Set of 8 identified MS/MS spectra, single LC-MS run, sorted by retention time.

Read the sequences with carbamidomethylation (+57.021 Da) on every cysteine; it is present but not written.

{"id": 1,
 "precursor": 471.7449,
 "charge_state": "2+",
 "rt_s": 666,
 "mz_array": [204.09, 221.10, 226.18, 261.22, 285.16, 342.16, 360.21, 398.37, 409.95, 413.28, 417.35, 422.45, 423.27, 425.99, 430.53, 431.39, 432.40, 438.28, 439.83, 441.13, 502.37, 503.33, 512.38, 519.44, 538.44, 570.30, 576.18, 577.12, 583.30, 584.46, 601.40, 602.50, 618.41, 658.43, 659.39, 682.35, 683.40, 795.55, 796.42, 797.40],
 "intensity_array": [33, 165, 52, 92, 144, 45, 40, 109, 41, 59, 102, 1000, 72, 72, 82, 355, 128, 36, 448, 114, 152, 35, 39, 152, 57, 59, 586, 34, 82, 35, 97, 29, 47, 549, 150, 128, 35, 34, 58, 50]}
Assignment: M[Oxidation]HGVAAVNK, probability 99%
Calculated monoisotopic mass: 941.4753 Da
What each peak is: 261.22 [y2]; 360.21 [y3]; 431.39 [y4]; 502.37 [y5]; 601.40 [y6]; 658.43 [y7]; 795.55 [y8]; 398.37 [y8^2]; 285.16 [b2]; 342.16 [b3]; 441.13 [b4]; 221.10 [b4^2]; 512.38 [b5]; 583.30 [b6]; 682.35 [b7]; 796.42 [b8]; 432.40 [y4 M+1]; 503.33 [y5 M+1]; 602.50 [y6 M+1]; 659.39 [y7 M+1]; 683.40 [b7 M+1]

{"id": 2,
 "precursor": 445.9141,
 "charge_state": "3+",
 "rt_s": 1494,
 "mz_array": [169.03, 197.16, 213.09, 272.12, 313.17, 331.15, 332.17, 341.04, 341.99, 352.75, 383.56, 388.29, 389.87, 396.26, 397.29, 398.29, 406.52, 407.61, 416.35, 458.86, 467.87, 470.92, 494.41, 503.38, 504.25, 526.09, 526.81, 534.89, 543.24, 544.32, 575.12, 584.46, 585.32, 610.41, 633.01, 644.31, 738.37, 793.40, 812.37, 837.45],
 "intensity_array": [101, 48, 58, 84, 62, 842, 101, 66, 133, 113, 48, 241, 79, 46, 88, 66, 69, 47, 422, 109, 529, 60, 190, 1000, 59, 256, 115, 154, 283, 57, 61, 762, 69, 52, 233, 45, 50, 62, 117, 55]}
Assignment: APVQKPATPDPSK, probability 99%
Calculated monoisotopic mass: 1334.7194 Da
What each peak is: 331.15 [y3]; 543.24 [y5]; 272.12 [y5^2]; 644.31 [y6]; 812.37 [y8]; 470.92 [y9^2]; 534.89 [y10^2]; 584.46 [y11^2]; 633.01 [y12^2]; 169.03 [b2]; 396.26 [b4]; 793.40 [b8]; 397.29 [b8^2]; 503.38 [b10^2]; 313.17 [y3-H2O]; 388.29 [b8-H2O^2]; 494.41 [b10-H2O^2]; 544.32 [y5 M+1]

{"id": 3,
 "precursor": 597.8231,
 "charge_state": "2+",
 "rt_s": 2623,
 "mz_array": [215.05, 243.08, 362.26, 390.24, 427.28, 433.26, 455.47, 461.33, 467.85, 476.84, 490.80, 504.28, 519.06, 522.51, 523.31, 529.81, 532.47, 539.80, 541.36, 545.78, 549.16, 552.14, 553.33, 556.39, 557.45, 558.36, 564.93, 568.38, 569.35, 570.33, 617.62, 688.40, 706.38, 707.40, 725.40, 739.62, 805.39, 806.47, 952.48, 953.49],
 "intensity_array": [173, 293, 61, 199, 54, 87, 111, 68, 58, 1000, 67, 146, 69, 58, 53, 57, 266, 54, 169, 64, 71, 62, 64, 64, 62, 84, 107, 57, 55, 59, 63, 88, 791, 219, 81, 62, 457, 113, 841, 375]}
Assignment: LEFVDSATGKK, probability 99%
Calculated monoisotopic mass: 1193.6292 Da
What each peak is: 433.26 [y4]; 504.28 [y5]; 706.38 [y7]; 805.39 [y8]; 952.48 [y9]; 476.84 [y9^2]; 541.36 [y10^2]; 243.08 [b2]; 390.24 [b3]; 688.40 [y7-H2O]; 532.47 [y10-H2O^2]; 215.05 [a2]; 362.26 [a3]; 461.33 [a4]; 707.40 [y7 M+1]; 806.47 [y8 M+1]; 953.49 [y9 M+1]

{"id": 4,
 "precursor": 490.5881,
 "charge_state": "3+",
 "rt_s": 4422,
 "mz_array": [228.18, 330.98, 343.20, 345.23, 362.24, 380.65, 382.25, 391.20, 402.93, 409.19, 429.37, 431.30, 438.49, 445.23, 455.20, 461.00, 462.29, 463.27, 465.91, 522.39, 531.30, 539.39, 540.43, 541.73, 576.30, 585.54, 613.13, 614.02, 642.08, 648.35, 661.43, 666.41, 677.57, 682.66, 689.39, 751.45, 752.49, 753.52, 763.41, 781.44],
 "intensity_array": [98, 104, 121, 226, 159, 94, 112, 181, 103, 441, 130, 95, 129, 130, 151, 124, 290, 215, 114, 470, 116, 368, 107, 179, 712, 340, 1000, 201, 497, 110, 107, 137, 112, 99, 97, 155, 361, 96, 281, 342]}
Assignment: RSANFIDGSLFSR, probability 99%
Calculated monoisotopic mass: 1468.7423 Da
What each peak is: 409.19 [y3]; 522.39 [y4]; 666.41 [y6]; 781.44 [y7]; 429.37 [b4]; 576.30 [b5]; 689.39 [b6]; 345.23 [b6^2]; 402.93 [b7^2]; 431.30 [b8^2]; 531.30 [b10^2]; 465.91 [b9-H2O^2]; 391.20 [y7^2 or y3-H2O]

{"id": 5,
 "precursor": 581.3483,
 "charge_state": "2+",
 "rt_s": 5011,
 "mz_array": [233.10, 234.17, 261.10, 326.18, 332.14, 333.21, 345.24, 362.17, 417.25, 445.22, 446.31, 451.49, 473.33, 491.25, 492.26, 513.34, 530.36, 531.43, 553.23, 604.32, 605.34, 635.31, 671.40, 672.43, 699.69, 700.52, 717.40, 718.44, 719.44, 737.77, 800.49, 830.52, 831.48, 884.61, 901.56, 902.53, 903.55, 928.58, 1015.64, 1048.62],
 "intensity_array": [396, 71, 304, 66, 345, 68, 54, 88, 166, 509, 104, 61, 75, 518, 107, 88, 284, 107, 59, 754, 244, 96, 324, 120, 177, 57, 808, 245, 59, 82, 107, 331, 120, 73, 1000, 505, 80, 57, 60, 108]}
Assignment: FIALLLEQSK, probability 99%
Calculated monoisotopic mass: 1160.6805 Da
What each peak is: 234.17 [y2]; 362.17 [y3]; 491.25 [y4]; 604.32 [y5]; 717.40 [y6]; 830.52 [y7]; 901.56 [y8]; 451.49 [y8^2]; 261.10 [b2]; 332.14 [b3]; 445.22 [b4]; 671.40 [b6]; 800.49 [b7]; 928.58 [b8]; 1015.64 [b9]; 345.24 [y3-NH3]; 473.33 [y4-H2O]; 884.61 [y8-NH3]; 233.10 [a2]; 417.25 [a4]; 530.36 [a5]; 446.31 [b4 M+1]; 492.26 [y4 M+1]; 605.34 [y5 M+1]; 672.43 [b6 M+1]; 718.44 [y6 M+1]; 831.48 [y7 M+1]; 902.53 [y8 M+1]

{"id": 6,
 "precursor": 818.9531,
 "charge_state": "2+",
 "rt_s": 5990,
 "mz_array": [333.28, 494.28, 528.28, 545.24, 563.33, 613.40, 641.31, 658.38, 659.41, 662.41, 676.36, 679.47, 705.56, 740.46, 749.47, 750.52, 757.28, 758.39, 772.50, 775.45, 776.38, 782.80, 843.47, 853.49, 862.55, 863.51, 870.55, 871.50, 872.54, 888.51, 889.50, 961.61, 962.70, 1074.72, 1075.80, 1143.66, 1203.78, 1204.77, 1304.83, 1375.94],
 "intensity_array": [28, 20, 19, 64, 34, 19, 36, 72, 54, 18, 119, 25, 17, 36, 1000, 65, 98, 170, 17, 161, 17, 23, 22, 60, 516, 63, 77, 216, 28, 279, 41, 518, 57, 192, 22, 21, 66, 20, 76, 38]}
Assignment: NFATEIVLPSAFSIK, probability 99%
Calculated monoisotopic mass: 1635.8872 Da
What each peak is: 494.28 [y4]; 749.47 [y7]; 862.55 [y8]; 961.61 [y9]; 1074.72 [y10]; 1203.78 [y11]; 1304.83 [y12]; 1375.94 [y13]; 333.28 [b3]; 563.33 [b5]; 676.36 [b6]; 775.45 [b7]; 888.51 [b8]; 1143.66 [b11]; 679.47 [y13-H2O^2]; 545.24 [b5-H2O]; 658.38 [b6-H2O]; 758.39 [b7-NH3]; 870.55 [b8-H2O]; 871.50 [b8-NH3]; 750.52 [y7 M+1]; 776.38 [b7 M+1]; 863.51 [y8 M+1]; 872.54 [b8-NH3 M+1]; 889.50 [b8 M+1]; 962.70 [y9 M+1]; 1075.80 [y10 M+1]; 1204.77 [y11 M+1]

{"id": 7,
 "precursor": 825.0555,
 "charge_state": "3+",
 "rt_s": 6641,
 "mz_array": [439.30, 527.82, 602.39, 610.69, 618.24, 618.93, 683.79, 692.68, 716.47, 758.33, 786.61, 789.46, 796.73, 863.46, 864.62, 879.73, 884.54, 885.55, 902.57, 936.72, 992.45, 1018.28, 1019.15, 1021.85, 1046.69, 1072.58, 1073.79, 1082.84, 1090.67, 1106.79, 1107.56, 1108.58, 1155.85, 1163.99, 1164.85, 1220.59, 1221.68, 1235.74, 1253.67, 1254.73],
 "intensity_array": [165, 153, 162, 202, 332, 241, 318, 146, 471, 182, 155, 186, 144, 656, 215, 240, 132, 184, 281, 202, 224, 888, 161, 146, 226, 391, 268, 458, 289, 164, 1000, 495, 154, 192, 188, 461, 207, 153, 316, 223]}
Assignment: FTAQNNLLTSYIDEFNYEYK, probability 99%
Calculated monoisotopic mass: 2472.1485 Da
What each peak is: 439.30 [y3]; 602.39 [y4]; 716.47 [y5]; 863.46 [y6]; 992.45 [y7]; 1107.56 [y8]; 1220.59 [y9]; 692.68 [y10^2]; 786.61 [y12^2]; 789.46 [b7]; 902.57 [b8]; 1090.67 [b10]; 1253.67 [b11]; 683.79 [b12^2]; 879.73 [b15^2]; 936.72 [b16^2]; 1018.28 [b17^2]; 1082.84 [b18^2]; 884.54 [b8-H2O]; 885.55 [b8-NH3]; 1072.58 [b10-H2O]; 1163.99 [b19^2 or y19^2]; 864.62 [y6 M+1]; 1108.58 [y8 M+1]; 1221.68 [y9 M+1]; 1254.73 [b11 M+1]

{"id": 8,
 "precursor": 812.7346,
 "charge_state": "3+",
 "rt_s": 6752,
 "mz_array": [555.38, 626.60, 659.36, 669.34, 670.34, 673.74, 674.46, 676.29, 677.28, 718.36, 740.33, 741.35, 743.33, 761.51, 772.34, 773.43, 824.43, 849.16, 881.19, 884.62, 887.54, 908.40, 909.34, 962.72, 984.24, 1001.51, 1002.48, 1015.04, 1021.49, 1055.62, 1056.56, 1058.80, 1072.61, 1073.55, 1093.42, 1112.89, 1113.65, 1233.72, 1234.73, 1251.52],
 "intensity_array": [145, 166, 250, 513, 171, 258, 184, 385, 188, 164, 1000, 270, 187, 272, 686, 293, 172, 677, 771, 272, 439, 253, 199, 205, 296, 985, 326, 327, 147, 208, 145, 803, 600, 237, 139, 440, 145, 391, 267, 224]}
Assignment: VIWNYLPDYSLANFANFSSSK, probability 99%
Calculated monoisotopic mass: 2435.1798 Da
What each peak is: 555.38 [y5]; 669.34 [y6]; 740.33 [y7]; 887.54 [y8]; 1072.61 [y10]; 824.43 [y15^2]; 881.19 [y16^2]; 962.72 [y17^2]; 1112.89 [y19^2]; 676.29 [b5]; 1251.52 [b10]; 626.60 [b10^2]; 849.16 [b14^2]; 884.62 [b15^2]; 1015.04 [b17^2]; 1058.80 [b18^2]; 659.36 [b5-NH3]; 718.36 [y13^2 or b12^2]; 1001.51 [y9 or b8]; 670.34 [y6 M+1]; 677.28 [b5 M+1]; 741.35 [y7 M+1]; 1073.55 [y10 M+1]

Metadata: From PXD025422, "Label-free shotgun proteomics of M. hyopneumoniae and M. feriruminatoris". The study covers Mesomycoplasma hyopneumoniae 232 and Mycoplasma feriruminatoris. Conditions of this sample: strain: 232; material: cells; medium: Hayflick medium without glucose with 0.5% sodium pyruvate; time: 48 h growth. Enzymatic digestion was performed using trypsin. Precursors were fragmented using CID; instrument: LTQ Orbitrap Velos. Fragment m/z values are accurate only to about 0.5.